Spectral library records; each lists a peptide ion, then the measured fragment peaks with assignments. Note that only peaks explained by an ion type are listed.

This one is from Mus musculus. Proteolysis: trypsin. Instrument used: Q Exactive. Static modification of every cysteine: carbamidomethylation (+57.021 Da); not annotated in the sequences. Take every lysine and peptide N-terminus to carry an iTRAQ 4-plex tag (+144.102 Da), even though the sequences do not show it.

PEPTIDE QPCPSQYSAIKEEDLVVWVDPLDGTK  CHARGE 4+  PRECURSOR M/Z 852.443
136.076 29 immonium Y
145.109 39 intact tag
159.092 93 immonium W
183.149 24 internal PL-CO
211.144 12 internal PL
245.172 14 a1
258.090 13 internal PC
258.160 18 internal VW-CO
273.168 55 b1
286.155 14 internal VW
291.215 82 y1
387.728 14 y6²⁺
392.262 11 y2
431.273 8 y3-H2O
449.284 84 y3
530.252 24 b3
564.312 40 y4
646.318 9 internal KEED
677.396 15 y5
756.439 16 y6-H2O
774.448 100 y6
842.390 11 b6
889.475 31 y7
952.954 13 b14-NH3²⁺
961.464 67 b14²⁺
988.542 16 y8
1018.006 43 b15²⁺
1067.539 22 b16²⁺
ID confidence: 0.99